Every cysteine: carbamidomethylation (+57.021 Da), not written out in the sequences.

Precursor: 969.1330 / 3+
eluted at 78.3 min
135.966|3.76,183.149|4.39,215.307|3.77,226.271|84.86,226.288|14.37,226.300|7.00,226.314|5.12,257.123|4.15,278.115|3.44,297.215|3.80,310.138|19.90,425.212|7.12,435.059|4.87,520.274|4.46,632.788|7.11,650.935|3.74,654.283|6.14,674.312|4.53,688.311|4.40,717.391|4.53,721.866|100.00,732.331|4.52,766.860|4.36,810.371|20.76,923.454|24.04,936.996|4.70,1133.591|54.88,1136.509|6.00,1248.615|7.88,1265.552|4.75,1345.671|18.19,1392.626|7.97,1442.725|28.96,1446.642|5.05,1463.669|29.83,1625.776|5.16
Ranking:
1) AGGPGGSTWEHVQQAPPDPIIGVNDSYR - 90%
Chemical formula: C127H189N37O42
Calculated monoisotopic mass: 2904.3791 Da
Intensity explained: 68%
Cleavages seen: 11 of 27
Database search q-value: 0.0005
From protein: Aspartate aminotransferase (CHLRE_09g387726v5, A8J129)
Species: Chlamydomonas reinhardtii
Observed mass: 2904.377 Da
Peptide ends: one end was not made by the enzyme
What each peak is: 257.123: QQ internal, 310.138: PPD internal, 425.212: y3, 520.274: PPDPI internal, 632.788: b13^2+, 654.283: y5, 721.866: y13^2+, 732.331: b15^2+, 810.371: y7, 923.454: y8, 1133.591: y10, 1136.509: b12, 1248.615: y11, 1345.671: y12, 1392.626: b14, 1442.725: y13, 1446.642: b15-17, 1463.669: b15

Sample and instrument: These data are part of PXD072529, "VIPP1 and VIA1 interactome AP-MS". Organisms in this study: Synechocystis sp. PCC 6803 and Chlamydomonas reinhardtii. Recorded for this sample: extract: co-immunoprecipitation eluate, in-gel trypsin digest. Protease: trypsin. Fragmentation was carried out by HCD.